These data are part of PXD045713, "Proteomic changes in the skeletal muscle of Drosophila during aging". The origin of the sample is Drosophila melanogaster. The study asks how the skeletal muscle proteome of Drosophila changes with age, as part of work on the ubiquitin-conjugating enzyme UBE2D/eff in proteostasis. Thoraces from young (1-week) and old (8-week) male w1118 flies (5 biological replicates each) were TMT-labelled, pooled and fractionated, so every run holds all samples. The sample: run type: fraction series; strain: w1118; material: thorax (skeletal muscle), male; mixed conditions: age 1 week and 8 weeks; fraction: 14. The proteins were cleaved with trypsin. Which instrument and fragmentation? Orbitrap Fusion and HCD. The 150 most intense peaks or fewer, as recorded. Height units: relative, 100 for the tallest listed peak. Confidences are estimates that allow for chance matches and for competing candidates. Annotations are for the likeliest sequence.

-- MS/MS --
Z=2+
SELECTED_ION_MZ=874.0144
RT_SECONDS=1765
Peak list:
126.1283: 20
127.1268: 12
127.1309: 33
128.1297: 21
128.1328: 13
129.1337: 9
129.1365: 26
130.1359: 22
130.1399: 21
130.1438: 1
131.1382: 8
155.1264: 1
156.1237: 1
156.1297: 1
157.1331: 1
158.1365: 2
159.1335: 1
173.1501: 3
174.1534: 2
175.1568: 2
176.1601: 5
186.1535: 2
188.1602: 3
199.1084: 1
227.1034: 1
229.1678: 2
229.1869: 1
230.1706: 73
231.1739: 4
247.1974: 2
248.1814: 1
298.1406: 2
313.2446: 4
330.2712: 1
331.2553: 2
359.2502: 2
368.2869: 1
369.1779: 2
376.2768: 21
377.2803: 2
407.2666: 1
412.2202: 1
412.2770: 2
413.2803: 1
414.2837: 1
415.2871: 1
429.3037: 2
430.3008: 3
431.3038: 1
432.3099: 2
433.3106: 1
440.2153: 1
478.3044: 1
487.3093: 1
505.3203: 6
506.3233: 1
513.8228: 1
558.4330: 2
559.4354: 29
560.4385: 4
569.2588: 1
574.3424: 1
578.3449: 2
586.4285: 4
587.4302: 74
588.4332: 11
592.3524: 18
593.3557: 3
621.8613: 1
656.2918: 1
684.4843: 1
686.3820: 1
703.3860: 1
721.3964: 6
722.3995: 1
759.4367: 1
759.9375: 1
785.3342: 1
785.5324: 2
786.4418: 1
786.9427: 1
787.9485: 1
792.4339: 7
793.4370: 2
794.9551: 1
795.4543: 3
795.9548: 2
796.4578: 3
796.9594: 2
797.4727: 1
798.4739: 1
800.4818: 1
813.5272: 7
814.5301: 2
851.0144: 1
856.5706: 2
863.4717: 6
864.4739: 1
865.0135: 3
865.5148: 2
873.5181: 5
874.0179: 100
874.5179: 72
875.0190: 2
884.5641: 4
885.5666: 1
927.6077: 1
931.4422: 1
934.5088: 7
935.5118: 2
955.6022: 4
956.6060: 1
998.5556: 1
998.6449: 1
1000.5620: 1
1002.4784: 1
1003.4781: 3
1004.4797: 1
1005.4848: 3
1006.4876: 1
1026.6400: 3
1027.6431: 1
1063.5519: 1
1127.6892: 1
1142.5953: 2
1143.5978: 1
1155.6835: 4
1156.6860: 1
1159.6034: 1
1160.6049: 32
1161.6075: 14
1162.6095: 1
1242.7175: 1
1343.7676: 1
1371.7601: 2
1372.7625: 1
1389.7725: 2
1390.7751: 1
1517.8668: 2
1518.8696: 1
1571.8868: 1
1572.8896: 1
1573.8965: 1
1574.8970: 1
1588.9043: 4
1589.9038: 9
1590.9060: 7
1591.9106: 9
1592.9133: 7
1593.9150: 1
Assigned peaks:
- 376.2768: y1 +K(+229.16)
- 505.3203: y2 +E
- 592.3524: y3 +S
- 721.3964: y4 +E
- 792.4339: y5 +A
- 863.4717: y6 +A
- 934.5088: y7 +A
- 1063.5519: y8 +E
- 1160.6049: y9 +P
- 587.4302: b1 +(+229.16)-K(+229.16)
- 684.4843: b2 +P
- 813.5272: b3 +E
- 884.5641: b4 +A
- 955.6022: b5 +A
- 478.3044: b5^2
- 1026.6400: b6 +A
- 513.8228: b6^2
- 1155.6835: b7 +E
- 578.3449: b7^2
- 1242.7175: b8 +S
- 621.8613: b8^2
- 1371.7601: b9 +E
- 686.3820: b9^2
- 359.2502: y1-17
- 487.3093: y2-18
- 574.3424: y3-18
- 703.3860: y4-18
- 1142.5953: y9-18
- 559.4354: a1
- 785.5324: a3
- 856.5706: a4
- 927.6077: a5
- 998.6449: a6
- 1127.6892: a7
- 1343.7676: a9
- 865.0135: precursor-18^2
- 874.0179: precursor^2
- 199.1084: PE-28 internal
- 227.1034: PE internal
- 298.1406: PEA internal
- 369.1779: PEAA internal
- 440.2153: PEAAA internal
- 569.2588: PEAAAE internal
- 230.1706: tag ion
- 126.1283: reporter
- 127.1268: reporter
- 127.1309: reporter
- 128.1297: reporter
- 128.1328: reporter
- 129.1337: reporter
- 129.1365: reporter
- 130.1359: reporter
- 130.1399: reporter
- 130.1438: reporter
- 131.1382: reporter
- 231.1739: tag ion M+1
- 377.2803: y1 M+1
- 506.3233: y2 M+1
- 560.4385: a1 M+1
- 588.4332: b1 M+1
- 593.3557: y3 M+1
- 722.3995: y4 M+1
- 793.4370: y5 M+1
- 814.5301: b3 M+1
- 864.4739: y6 M+1
- 865.5148: precursor-18^2 M+1
- 874.5179: precursor^2 M+1
- 875.0190: precursor^2 M+2
- 885.5666: b4 M+1
- 935.5118: y7 M+1
- 956.6060: b5 M+1
- 1027.6431: b6 M+1
- 1143.5978: y9-18 M+1
- 1156.6860: b7 M+1
- 1161.6075: y9 M+1
- 1162.6095: y9 M+2
- 1372.7625: b9 M+1
Likeliest peptide: (+229.16)-K(+229.16)PEAAAESEK(+229.16) (confidence 99%)
Formula: C68[13C]12H134N15[15N]3O24 | Precursor mass error: +0.6 ppm | Backbone bonds with an ion: 9 of 9 | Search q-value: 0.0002 | Neutral mass: 1746.014 Da